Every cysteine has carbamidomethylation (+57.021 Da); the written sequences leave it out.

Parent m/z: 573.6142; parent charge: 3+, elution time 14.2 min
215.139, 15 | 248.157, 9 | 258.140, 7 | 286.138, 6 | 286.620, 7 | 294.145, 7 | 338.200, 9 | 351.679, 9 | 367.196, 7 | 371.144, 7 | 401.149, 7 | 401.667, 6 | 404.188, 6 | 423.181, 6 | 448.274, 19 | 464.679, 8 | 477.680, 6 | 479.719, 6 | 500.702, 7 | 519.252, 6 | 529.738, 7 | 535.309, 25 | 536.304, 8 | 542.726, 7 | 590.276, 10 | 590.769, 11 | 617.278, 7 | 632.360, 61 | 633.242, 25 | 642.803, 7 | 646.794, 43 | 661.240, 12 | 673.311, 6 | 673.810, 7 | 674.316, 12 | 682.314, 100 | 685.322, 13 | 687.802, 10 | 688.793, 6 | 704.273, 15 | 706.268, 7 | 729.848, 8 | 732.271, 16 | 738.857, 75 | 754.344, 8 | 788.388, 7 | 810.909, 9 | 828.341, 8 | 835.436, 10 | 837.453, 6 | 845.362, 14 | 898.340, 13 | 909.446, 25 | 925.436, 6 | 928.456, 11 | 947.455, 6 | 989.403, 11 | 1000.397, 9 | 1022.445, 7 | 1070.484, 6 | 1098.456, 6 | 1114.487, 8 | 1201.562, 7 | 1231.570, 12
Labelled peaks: {"y12++": 682.314, "y13++": 738.857, "y6+": 632.360, "y11++": 646.794, "y5+": 535.309, "b8-H2O+": 909.446, "y4+": 448.274, "a2+": 215.139, "y12-NH3++ iso1": 674.316, "y2+": 248.157, "y13-H2O++": 729.848, "y9+": 1022.445, "y12-NH3++": 673.810, "y12-H2O++": 673.311, "internal-PST": 286.138}
Likeliest peptide: ELLANRDDCPSTVTK 0.99
Error: -5.7 ppm | Explained intensity: 49% | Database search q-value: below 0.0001 | Protein: Resistin-like gamma (Retnlg, Q8K426) | Protein positions: 43-57 | Species: Mus musculus | Residues whose order the peaks leave open: E1-L2, N5-R6, D7-C9, T12-V13, T14-K15

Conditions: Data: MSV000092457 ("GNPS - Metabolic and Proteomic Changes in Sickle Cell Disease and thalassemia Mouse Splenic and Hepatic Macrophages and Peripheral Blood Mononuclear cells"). Sample origin: Mus musculus. Recorded for this sample: material: spleen macrophages; health: beta-thalassemia; genotype: Hbbth3/+ (heterozygous beta1/beta2 globin deletion). Enzyme used for proteolysis: trypsin. Spectra were acquired on timsTOF Pro 2.